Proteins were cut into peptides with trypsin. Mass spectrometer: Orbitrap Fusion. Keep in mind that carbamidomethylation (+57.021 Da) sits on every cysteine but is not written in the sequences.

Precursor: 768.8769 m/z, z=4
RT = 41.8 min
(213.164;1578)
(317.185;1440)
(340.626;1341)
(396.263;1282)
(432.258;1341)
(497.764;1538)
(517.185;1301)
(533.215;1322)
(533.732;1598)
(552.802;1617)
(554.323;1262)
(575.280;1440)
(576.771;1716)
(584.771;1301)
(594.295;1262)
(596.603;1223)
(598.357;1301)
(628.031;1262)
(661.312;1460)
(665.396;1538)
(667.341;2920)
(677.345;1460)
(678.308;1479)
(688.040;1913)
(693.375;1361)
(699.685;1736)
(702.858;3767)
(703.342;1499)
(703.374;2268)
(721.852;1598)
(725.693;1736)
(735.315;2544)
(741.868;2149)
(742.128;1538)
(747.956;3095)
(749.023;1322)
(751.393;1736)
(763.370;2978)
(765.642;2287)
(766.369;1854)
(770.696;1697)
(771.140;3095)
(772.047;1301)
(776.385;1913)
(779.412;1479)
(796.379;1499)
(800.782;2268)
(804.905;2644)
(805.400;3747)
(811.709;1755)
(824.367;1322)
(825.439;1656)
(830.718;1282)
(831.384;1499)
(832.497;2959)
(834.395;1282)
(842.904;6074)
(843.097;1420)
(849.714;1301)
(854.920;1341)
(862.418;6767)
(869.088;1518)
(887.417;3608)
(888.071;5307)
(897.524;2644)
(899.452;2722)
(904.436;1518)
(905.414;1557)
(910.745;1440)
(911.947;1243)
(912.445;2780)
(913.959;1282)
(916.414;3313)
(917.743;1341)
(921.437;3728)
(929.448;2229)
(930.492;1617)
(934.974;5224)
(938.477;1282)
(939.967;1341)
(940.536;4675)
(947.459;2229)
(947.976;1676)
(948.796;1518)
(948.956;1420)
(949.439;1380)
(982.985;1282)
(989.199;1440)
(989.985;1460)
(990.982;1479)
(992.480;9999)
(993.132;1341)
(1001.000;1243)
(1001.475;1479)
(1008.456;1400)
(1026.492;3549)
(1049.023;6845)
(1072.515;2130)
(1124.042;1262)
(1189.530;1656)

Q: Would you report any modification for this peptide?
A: Modifications to report: none.

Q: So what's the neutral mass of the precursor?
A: The expression (m/z − 1.00728) × 4 evaluates to 3071.478 Da.

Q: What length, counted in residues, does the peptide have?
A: 27 amino acid residues.

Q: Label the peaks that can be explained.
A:
- y4, 432.258
- y9^2+, 552.802
- y11^2+, 667.341
- y12^2+, 702.858
- y13^2+, 776.385
- y14^2+, 804.905
- y15^2+, 862.418
- y15^3+, 575.280
- y16^2+, 911.947
- y17^2+, 947.459
- y18^2+, 990.982
- y19^2+, 1072.515
- y23^3+, 887.417
- y24^3+, 916.414
- b2, 213.164
- b8, 929.448
- y14-NH3^2+, 796.379
- y17-H2O^2+, 938.477
- int(PMCQ), 517.185
- y14^2+ iso1, 805.400

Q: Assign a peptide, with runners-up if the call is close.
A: IVISPMCQYSAVDGFANDWHLVHLGSR - 0.99

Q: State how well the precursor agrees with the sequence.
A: The error is +1.3 ppm, given a calculated m/z of 768.8759.

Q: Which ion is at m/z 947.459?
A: The ion y17^2+ gives the peak at m/z 947.459; it corresponds to the last 17 residues (AVDGFANDWHLVHLGSR), charge 2+.